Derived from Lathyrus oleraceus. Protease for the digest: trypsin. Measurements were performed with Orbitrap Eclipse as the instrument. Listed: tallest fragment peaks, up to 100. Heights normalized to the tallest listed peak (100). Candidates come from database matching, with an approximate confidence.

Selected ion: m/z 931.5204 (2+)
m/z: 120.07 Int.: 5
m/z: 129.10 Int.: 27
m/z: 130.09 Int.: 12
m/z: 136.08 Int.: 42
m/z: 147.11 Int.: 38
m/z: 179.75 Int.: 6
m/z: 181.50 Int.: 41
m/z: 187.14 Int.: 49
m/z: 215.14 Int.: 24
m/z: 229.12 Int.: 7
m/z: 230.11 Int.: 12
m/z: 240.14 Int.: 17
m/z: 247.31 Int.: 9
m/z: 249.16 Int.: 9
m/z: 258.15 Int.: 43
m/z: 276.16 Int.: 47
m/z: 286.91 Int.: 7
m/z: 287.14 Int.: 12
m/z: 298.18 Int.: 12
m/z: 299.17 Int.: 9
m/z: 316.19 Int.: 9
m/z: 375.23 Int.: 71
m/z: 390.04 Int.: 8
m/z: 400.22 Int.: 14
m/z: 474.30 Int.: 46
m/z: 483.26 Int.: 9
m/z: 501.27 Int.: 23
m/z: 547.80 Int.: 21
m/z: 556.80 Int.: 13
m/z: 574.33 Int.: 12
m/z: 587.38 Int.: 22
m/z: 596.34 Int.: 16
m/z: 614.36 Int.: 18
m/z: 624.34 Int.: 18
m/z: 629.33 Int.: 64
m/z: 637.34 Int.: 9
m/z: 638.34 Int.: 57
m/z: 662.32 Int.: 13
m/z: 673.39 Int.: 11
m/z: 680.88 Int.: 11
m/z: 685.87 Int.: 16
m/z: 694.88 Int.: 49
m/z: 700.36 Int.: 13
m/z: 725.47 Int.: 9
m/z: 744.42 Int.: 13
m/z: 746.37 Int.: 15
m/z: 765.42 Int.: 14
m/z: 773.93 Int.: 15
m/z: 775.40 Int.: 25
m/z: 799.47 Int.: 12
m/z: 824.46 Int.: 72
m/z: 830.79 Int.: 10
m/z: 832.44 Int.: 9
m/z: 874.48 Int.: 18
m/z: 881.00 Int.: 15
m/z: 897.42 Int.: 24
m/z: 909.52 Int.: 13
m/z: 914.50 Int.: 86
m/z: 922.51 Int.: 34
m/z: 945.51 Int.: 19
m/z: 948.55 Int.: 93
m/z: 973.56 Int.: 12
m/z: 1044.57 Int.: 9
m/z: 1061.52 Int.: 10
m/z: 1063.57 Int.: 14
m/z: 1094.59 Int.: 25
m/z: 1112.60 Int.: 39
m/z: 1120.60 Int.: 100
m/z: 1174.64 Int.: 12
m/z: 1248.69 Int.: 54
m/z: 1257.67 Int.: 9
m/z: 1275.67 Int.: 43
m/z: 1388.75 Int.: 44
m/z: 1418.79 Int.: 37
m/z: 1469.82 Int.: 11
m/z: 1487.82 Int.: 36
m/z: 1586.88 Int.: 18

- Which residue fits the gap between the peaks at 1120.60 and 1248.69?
  Peak-to-peak difference 128.09; matches lysine (K), residue mass 128.09.

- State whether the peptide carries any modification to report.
  No, there is none to report.

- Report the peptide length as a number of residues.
  It has 17 residues.

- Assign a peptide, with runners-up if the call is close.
  1) TLTQGLKGDPTYLVVEK (0.99)

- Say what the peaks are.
  129.10: y1-H2O, 130.09: y1-NH3, 136.08: Y immonium, 147.11: y1, 187.14: a2, 215.14: b2, 229.12: internal-VE, 230.11: internal-TQ, 258.15: y2-H2O, 276.16: y2, 287.14: internal-TQG, 298.18: b3-H2O, 299.17: internal-QGL, 316.19: b3, 375.23: y3, 400.22: internal-LTQG, 474.30: y4, 483.26: b5-H2O, 501.27: b5, 547.80: b11-H2O 2+, 556.80: b11 2+, 574.33: internal-PTYLV, 587.38: y5, 596.34: b6-H2O, 614.36: b6, 629.33: b12-H2O 2+, 638.34: b12 2+, 685.87: b13-H2O 2+, 694.88: b13 2+, 744.42: b14 2+, 765.42: y14-NH3 2+, 773.93: y14 2+, 799.47: b8, 824.46: y15 2+, 881.00: y16 2+, 914.50: b9, 922.51: p-H2O 2+, 948.55: y8, 1063.57: y9, 1094.59: b11-H2O, 1112.60: b11, 1120.60: y10, 1248.69: y11, 1257.67: b12-H2O, 1275.67: b12, 1388.75: b13, 1418.79: y13, 1469.82: b14-H2O, 1487.82: b14, 1586.88: b15

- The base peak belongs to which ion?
  The signal at m/z 1120.60 corresponds to y10, namely the last 10 residues (GDPTYLVVEK), charge 1+.